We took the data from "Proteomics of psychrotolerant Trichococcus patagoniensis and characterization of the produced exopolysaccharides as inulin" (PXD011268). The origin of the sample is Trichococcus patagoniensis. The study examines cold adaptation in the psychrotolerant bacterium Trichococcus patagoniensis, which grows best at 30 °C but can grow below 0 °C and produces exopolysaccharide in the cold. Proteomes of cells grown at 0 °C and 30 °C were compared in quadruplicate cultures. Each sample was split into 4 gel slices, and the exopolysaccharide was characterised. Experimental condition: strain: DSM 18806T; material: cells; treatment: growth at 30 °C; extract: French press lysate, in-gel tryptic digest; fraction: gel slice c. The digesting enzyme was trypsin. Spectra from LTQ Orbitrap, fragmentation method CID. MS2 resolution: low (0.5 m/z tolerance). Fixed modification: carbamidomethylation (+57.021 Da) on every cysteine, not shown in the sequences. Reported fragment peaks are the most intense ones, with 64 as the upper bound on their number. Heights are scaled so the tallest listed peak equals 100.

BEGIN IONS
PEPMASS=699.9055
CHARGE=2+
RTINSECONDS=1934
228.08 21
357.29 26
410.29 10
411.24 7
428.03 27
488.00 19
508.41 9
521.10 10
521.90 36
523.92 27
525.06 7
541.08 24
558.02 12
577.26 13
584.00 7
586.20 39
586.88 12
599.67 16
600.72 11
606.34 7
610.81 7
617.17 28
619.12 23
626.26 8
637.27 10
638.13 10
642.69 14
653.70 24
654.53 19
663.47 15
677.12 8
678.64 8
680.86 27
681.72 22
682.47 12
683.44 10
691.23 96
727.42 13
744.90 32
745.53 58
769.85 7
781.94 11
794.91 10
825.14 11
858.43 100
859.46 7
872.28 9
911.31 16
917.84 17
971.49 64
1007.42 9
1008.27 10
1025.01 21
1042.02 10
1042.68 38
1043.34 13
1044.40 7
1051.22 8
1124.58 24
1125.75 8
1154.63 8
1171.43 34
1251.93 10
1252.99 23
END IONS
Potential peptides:
1. NLEALIKENVQK, probability 0.99
Mods: none
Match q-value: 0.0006
Protein: HPr kinase/phosphorylase (hprK, A0A2T5IMG9)
Protein positions: 299-310
Observed mass: 1397.796 Da
Order not fixed by the main ion series: N1-L2, N9-V10, Q11-K12
Explained peaks: 488.00 (y4), 617.17 (y5), 745.53 (y6), 858.43 (y7), 971.49 (y8), 1042.68 (y9), 521.90 (y9^2+), 1171.43 (y10), 586.20 (y10^2+), 228.08 (b2), 428.03 (b4), 541.08 (b5), 911.31 (b8), 1124.58 (b10), 727.42 (y6-H2O), 1154.63 (y10-NH3), 410.29 (b4-H2O), 637.27 (b6-NH3), 1007.42 (b9-H2O), 626.26 (a6), 357.29 (b3 or y3-NH3), 691.23 (precursor-H2O^2+), 859.46 (y7 isotope), 1125.75 (b10 isotope)